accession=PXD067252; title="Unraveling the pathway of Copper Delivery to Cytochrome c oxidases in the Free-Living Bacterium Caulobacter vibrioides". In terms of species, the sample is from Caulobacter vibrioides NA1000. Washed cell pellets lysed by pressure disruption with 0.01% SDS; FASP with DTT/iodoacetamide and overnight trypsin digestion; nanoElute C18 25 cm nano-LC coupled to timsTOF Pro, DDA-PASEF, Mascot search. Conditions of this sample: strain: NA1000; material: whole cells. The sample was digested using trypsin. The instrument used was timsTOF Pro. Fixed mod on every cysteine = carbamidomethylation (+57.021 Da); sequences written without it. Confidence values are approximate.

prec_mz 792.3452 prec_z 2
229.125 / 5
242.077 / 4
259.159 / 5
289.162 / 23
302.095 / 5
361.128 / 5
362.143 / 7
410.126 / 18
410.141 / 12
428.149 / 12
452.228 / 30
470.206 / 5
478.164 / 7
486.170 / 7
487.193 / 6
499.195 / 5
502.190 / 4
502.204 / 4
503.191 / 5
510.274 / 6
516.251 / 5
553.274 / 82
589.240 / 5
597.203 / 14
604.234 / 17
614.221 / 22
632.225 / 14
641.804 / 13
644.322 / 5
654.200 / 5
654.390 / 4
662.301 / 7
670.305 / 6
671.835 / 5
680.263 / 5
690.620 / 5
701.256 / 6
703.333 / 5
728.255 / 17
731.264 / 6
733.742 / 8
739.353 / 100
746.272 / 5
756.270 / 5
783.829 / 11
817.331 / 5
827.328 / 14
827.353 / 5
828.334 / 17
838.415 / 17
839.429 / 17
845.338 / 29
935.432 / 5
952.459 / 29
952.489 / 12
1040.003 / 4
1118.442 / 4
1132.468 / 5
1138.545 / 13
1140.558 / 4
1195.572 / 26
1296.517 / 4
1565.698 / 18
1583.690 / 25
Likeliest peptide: EDGSGWNVWTYGGR, probability 0.99
Intensity explained: 65%
Cleavages seen: 10 of 13
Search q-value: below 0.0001
Protein: Imidazole glycerol phosphate synthase subunit HisF (hisF, B8GW15)
Location: 135-148
Neutral mass: 1582.676 Da
Stretches of unproven order: E1-D2, G12-R14
Explained peaks: y6 at 739.353; y5 at 553.274; y4 at 452.228; b8 at 845.338; y8 at 952.459; y10 at 1195.572; precursor at 1583.690; y3 at 289.162; b6-H2O at 614.221; a6 at 604.234; b7-H2O at 728.255; y7 at 838.415; b6 at 632.225; b8-H2O at 827.328; y11 2+ at 641.804; y9 at 1138.545; b5-H2O at 428.149; precursor-NH3 2+ at 783.829; y12 2+ at 670.305; b7 at 746.272; b10 at 1132.468; y8-NH3 at 935.432; b3 at 302.095